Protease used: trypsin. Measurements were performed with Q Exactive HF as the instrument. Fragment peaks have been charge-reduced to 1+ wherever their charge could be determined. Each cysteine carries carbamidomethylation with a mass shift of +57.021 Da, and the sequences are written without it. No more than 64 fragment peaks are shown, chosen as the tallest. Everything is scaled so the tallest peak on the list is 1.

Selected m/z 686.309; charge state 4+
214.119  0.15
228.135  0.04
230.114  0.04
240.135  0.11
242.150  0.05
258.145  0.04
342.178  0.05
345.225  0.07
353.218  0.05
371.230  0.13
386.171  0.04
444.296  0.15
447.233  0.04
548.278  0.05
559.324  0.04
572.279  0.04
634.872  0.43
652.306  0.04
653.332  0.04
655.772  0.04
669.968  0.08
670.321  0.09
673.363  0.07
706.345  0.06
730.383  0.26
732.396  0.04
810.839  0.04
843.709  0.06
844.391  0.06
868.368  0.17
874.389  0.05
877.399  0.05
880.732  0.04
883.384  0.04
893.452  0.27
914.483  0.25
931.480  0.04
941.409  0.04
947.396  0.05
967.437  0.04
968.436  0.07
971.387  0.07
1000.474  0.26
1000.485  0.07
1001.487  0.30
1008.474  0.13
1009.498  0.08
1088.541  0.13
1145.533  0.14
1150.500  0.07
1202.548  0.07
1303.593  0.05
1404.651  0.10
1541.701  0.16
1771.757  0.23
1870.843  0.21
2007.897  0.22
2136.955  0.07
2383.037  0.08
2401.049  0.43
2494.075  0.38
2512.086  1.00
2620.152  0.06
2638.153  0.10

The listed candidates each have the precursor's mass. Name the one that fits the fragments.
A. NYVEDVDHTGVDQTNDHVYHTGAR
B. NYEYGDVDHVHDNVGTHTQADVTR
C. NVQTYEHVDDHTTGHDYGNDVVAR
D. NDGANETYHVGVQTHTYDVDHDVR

C, peptide NVQTYEHVDDHTTGHDYGNDVVAR. Matched ions (b and y): 0 for A, 0 for B, 24 for C and 0 for D.

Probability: 0.99
Fragment ions:
345.225,y3
444.296,y4
559.324,y5
673.363,y6
730.383,y7
893.452,y8
447.233,y8++
1008.474,y9
1145.533,y10
1202.548,y11
1303.593,y12
652.306,y12++
1404.651,y13
1541.701,y14
1771.757,y16
1870.843,y17
2007.897,y18
669.968,y18+++
2136.955,y19
1150.500,y20++
2401.049,y21
843.709,y22+++
214.119,b2
342.178,b3
2383.037,y21-H2O
2512.086,y22-NH3
228.135,int(VQ)
230.114,int(QT)